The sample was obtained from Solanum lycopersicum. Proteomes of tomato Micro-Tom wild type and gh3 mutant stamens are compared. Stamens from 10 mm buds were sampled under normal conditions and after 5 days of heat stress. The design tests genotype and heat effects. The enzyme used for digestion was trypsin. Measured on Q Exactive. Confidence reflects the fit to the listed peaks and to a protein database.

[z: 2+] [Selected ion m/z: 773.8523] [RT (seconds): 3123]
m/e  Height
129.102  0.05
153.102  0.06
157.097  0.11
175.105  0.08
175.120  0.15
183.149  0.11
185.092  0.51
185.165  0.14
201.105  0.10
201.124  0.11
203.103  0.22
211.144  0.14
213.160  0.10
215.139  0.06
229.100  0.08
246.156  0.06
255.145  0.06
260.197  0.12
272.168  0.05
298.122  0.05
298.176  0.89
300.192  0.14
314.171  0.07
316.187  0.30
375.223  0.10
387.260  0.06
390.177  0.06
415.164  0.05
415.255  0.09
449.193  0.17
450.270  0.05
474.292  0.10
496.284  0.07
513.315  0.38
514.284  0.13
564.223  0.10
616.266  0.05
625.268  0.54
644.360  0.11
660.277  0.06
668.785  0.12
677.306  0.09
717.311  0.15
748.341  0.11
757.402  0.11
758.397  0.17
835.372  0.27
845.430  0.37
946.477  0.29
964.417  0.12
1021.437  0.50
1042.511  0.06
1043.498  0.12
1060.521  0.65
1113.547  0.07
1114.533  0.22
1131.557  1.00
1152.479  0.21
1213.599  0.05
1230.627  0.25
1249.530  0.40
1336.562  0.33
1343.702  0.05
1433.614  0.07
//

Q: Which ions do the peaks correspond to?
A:
175.120	y1
449.193	y3
564.223	y4
677.306	y5
748.341	y6
835.372	y7
964.417	y8
1021.437	y9
1152.479	y10
1249.530	y11
625.268	y11^2
1336.562	y12
668.785	y12^2
1433.614	y13
717.311	y13^2
211.144	b2
298.176	b3
660.277	y5-NH3
616.266	y11-H2O^2
183.149	a2
415.164	int(PMGE)

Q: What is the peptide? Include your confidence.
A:
1. IPSPMGESAIDC[+57.0215]NR (99%)